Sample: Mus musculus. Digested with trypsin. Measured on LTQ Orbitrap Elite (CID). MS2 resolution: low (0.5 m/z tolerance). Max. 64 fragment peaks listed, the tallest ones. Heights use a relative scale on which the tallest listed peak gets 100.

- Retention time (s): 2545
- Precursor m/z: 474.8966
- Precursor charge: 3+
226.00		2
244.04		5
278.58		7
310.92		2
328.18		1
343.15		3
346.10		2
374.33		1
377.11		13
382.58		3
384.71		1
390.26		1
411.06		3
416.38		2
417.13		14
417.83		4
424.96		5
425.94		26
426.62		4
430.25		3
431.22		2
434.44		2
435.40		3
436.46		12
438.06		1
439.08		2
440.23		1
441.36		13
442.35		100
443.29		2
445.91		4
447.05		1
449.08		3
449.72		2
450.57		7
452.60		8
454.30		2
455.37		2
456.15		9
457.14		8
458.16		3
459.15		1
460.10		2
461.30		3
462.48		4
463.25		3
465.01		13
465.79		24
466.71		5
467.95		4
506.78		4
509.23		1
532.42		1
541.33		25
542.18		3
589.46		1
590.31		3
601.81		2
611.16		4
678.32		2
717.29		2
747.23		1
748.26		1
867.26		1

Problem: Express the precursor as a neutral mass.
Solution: Result 1421.668 Da; calc: (m/z − 1.00728) × 3.

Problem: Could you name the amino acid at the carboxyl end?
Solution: Lysine, symbol K.

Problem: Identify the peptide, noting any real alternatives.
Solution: RRAGDVLEDS(ph)PK, probability 0.99

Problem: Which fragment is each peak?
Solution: y2 = 244.04 | y3 = 411.06 | b4 = 441.36 | y11-H2O(3+) = 417.13 | b10-H3PO4(2+) = 541.33 | parent-H3PO4(3+) = 442.35

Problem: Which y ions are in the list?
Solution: y2 and y3.

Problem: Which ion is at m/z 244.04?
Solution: It is y2 at m/z 244.04: the last 2 residues (PK), charge 1+.

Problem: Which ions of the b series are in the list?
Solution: b4.

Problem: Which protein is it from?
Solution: Hepatoma-derived growth factor (Hdgf, P51859), residues 156 to 167.